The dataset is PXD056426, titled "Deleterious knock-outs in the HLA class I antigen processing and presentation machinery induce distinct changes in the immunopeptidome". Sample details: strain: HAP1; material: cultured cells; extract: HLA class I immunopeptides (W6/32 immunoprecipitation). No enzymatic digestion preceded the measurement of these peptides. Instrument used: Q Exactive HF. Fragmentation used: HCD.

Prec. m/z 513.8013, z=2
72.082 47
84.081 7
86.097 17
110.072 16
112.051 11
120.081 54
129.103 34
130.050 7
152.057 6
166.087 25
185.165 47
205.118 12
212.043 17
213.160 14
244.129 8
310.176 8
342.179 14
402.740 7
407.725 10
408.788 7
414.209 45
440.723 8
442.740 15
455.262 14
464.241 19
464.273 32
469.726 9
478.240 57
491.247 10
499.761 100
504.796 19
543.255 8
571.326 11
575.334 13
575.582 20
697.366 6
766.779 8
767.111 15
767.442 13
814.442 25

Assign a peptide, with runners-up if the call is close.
{"VLDKTKHSV": "99%"}

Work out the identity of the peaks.
205.118 [y2], 342.179 [y3], 571.326 [y5], 814.442 [y7], 407.725 [y7^2+], 464.273 [y8^2+], 213.160 [b2], 455.262 [b8^2+], 310.176 [b3-H2O], 402.740 [b7-H2O^2+], 185.165 [a2], 504.796 [prec-H2O^2+], 72.082 [imm(V)], 84.081 [imm(K-NH3)], 86.097 [imm(L/I)], 110.072 [imm(H)]

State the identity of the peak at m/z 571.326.
The ion y5 accounts for m/z 571.326: the last 5 residues (TKHSV), charge 1+.

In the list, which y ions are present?
y2, y3, y5, y7 and y8.